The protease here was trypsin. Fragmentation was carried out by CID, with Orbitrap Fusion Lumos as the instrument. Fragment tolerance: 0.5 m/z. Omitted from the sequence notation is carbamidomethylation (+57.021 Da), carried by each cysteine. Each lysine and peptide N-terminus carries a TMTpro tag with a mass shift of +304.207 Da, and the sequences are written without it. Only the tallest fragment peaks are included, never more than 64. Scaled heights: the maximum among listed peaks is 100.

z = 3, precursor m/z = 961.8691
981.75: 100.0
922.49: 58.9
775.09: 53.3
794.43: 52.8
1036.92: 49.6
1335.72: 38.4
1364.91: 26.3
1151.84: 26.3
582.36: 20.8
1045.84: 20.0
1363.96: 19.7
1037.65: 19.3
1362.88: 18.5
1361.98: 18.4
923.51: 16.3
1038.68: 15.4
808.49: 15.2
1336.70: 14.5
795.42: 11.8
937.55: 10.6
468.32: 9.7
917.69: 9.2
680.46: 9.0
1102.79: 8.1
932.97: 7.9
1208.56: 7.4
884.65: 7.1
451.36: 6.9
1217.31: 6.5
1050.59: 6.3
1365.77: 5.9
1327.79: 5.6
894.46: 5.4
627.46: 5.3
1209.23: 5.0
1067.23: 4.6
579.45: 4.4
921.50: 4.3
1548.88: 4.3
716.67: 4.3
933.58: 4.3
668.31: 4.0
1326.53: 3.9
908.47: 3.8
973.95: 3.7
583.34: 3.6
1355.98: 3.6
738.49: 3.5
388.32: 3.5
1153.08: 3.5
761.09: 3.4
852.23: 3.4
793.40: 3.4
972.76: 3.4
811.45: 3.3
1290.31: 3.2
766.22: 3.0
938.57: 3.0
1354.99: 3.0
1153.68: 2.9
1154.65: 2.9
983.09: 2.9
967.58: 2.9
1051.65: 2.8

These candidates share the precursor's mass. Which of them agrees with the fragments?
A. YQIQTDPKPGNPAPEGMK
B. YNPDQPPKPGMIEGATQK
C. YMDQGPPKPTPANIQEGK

B
Matching the b and y ions to the spectrum gives 8 for A, 28 for B and 5 for C.

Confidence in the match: 0.99
Labelled peaks: {"981.75": "y13++", "922.49": "b5", "775.09": "b8++", "794.43": "b4", "1335.72": "y10", "1151.84": "y16++", "582.36": "b2", "1045.84": "y14++", "923.51": "b5 isotope", "808.49": "y5", "1336.70": "y10 isotope", "795.42": "b4 isotope", "937.55": "y6", "468.32": "b1", "917.69": "b11++", "680.46": "y3", "1102.79": "b15++", "884.65": "y11++", "451.36": "y1", "1217.31": "b17++", "1050.59": "y7", "894.46": "a5", "1067.23": "b14++", "579.45": "y2", "1548.88": "b8", "668.31": "y10++", "908.47": "b11-H2O++", "583.34": "b2 isotope", "852.23": "b10++", "938.57": "y6 isotope", "1051.65": "y7 isotope"}